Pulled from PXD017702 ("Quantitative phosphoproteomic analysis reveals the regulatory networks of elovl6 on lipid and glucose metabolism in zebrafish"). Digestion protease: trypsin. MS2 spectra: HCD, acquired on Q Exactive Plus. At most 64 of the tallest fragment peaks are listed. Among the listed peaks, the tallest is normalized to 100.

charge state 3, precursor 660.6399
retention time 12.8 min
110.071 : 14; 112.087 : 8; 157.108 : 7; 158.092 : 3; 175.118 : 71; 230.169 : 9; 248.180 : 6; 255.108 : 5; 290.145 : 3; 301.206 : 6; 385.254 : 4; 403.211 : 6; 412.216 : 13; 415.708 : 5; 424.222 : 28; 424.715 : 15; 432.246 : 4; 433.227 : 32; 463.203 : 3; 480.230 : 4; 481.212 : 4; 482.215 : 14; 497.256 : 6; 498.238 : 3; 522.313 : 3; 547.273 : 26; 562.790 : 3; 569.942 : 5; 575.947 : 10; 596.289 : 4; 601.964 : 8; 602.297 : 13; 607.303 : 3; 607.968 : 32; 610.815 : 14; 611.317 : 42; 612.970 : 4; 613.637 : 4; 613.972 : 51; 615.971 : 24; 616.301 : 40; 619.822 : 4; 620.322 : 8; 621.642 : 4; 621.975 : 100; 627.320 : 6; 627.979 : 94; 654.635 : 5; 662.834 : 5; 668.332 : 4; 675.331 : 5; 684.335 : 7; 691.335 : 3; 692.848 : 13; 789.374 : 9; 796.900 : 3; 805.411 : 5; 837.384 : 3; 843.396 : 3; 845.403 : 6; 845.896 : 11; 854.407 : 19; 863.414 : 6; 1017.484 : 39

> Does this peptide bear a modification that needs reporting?
Yes, a TMT 6/10/11-plex tag on the N-terminus and phosphorylation on S11.

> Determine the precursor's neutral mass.
In daltons, 1978.898, from (m/z − 1.00728) × 3.

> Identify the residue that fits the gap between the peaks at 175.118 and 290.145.
The gap amounts to 115.027; the matching residue is aspartate (D) at residue mass 115.027.

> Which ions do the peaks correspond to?
y1 175.118
y2 290.145
y7++ 482.215
b1 301.206
b2 432.246
b3 547.273
b4 675.331
b5 789.374
b7 1017.484
b10++ 684.335
y1-H2O 157.108
y1-NH3 158.092
y7-H3PO4++ 433.227
y11-H3PO4++ 668.332
b12-H3PO4++ 796.900
b13-H3PO4++ 854.407
parent-H3PO4+++ 627.979
parent-H2O+++ 654.635
Imm-H 110.071
Imm-R-NH3 112.087
cleaved tag 230.169

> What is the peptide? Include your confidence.
1. (tmt)-AMDQNIDGHRS(ph)RDR: secure, 99%

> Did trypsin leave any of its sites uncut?
Total missed: 2 (after R10 and R12).

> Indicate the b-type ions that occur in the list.
b1, b2, b3, b4, b5, b7 and b10.